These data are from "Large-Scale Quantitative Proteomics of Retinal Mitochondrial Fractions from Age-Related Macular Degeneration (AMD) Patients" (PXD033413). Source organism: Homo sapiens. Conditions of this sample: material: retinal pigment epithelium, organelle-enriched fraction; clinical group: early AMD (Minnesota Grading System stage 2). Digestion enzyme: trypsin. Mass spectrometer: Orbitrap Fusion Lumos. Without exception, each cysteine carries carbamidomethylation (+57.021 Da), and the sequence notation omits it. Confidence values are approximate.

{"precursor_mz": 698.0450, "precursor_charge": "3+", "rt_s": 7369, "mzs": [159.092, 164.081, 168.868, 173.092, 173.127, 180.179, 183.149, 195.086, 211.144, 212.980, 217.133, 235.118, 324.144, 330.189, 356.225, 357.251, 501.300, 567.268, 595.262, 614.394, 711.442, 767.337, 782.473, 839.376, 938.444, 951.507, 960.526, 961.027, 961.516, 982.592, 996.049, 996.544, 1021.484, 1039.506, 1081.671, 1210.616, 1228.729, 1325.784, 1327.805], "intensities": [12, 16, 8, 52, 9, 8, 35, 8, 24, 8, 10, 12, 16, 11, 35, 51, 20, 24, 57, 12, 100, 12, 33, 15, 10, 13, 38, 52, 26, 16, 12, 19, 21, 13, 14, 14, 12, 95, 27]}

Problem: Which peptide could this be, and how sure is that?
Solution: TAN[Deamidated]GVWHPFVTVAPLGSPLK (0.95)

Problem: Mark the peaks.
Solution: {"imm(W)": 159.09, "b2": 173.09, "int. PL-CO": 183.15, "int. PL": 211.14, "int. HP": 235.12, "int. WH": 324.14, "y7 2+": 356.23, "y3": 357.25, "y5": 501.30, "y6": 614.39, "y7": 711.44, "b7": 767.34, "y8": 782.47, "y18-H2O 2+": 951.51, "y18 2+": 960.53, "y18 2+ 13C": 961.03, "y10": 982.59, "y19 2+": 996.05, "y19 2+ 13C": 996.54, "y11": 1081.67, "y12": 1228.73, "y13": 1325.78}

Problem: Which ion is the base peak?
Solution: m/z 711.442 is y7: the last 7 residues (PLGSPLK), charge 1+.

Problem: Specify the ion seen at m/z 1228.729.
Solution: m/z: 1228.729 | Ion: y12 | Description: the last 12 residues (FVTVAPLGSPLK), charge 1+

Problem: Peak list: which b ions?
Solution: b2 and b7.

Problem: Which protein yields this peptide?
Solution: von Willebrand factor A domain-containing protein 8 (VWA8, A3KMH1), residues 1160 to 1179.